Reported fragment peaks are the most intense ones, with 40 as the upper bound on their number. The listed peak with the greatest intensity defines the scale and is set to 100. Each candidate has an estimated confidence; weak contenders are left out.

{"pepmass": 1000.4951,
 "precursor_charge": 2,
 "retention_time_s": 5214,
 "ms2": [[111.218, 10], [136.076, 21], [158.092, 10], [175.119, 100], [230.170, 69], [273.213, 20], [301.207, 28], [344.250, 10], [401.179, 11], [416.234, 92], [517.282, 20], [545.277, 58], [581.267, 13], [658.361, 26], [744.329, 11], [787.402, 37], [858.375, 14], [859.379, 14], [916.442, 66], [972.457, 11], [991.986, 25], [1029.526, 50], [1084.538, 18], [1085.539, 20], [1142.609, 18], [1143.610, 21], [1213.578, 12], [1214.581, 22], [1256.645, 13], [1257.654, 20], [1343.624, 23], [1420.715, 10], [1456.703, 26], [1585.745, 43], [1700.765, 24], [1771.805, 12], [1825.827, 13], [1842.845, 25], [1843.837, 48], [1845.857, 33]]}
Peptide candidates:
#1 [+229.1629]-ADELEELINYYQDR - 99%
PTMs: a TMT 6/10/11-plex tag on the N-terminus; Theoretical neutral mass: 1998.9737 Da; Precursor error: +1.0 ppm; Explained intensity: 72%; Cleavages seen: 11 of 13
Assignments: 136.08 -> imm. Y; 158.09 -> y1-NH3; 175.12 -> y1; 230.17 -> whole tag; 273.21 -> a1; 301.21 -> b1; 401.18 -> y3-NH3; 416.23 -> b2; 517.28 -> a3; 545.28 -> b3; 581.27 -> y4; 658.36 -> b4; 744.33 -> y5; 787.40 -> b5; 858.38 -> y6; 859.38 -> y6 M+1; 916.44 -> b6; 991.99 -> parent-NH3^2; 1029.53 -> b7; 1084.54 -> y8; 1085.54 -> y8 M+1; 1142.61 -> b8; 1143.61 -> b8 M+1; 1213.58 -> y9; 1256.65 -> b9; 1257.65 -> b9 M+1

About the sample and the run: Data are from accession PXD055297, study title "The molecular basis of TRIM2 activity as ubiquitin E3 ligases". Species listed for the study: Homo sapiens and Mus musculus. Conditions of this sample: method: TMT isobaric labelling, high pH reversed-phase fractionation, nanoLC-MS/MS DDA; fraction: fraction 10. Digestion protease: trypsin. Acquired with HCD fragmentation.